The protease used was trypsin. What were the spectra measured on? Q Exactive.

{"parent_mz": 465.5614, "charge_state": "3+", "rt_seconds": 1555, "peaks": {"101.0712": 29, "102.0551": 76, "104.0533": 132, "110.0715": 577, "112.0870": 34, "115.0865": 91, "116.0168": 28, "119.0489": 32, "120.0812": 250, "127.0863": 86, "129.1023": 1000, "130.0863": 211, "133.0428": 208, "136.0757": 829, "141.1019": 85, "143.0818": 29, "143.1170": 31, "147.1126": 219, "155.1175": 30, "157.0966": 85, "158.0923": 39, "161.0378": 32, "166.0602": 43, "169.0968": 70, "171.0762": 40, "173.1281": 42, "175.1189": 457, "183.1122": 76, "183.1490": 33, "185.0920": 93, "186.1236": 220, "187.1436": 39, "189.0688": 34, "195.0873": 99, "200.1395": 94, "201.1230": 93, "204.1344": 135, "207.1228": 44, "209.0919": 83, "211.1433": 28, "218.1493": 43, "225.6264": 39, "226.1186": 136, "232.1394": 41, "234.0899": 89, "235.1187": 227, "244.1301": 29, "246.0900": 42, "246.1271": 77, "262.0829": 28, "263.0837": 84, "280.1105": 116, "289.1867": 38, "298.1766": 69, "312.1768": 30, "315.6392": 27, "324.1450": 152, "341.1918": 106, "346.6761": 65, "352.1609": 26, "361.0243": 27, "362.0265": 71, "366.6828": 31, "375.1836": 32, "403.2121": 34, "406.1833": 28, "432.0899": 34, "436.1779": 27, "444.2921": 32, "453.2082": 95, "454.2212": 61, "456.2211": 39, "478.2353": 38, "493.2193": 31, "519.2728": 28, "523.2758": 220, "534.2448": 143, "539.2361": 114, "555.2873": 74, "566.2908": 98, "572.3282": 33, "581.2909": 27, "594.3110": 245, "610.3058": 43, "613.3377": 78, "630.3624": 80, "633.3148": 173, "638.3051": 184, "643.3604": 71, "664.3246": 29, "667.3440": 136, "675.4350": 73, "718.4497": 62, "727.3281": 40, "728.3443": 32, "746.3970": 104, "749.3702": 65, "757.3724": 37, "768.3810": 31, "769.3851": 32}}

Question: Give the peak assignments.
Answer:
  175.1189 y1
  312.1768 y2
  523.2758 y5
  594.3110 y6
  757.3724 y7
  324.1450 b2
  539.2361 b4
  638.3051 b5
  158.0923 y1-NH3
  610.3058 a5
  110.0715 immonium H
  112.0870 immonium R-NH3
  136.0757 immonium Y

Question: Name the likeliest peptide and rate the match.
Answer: HWTNVYAGGPHR 99%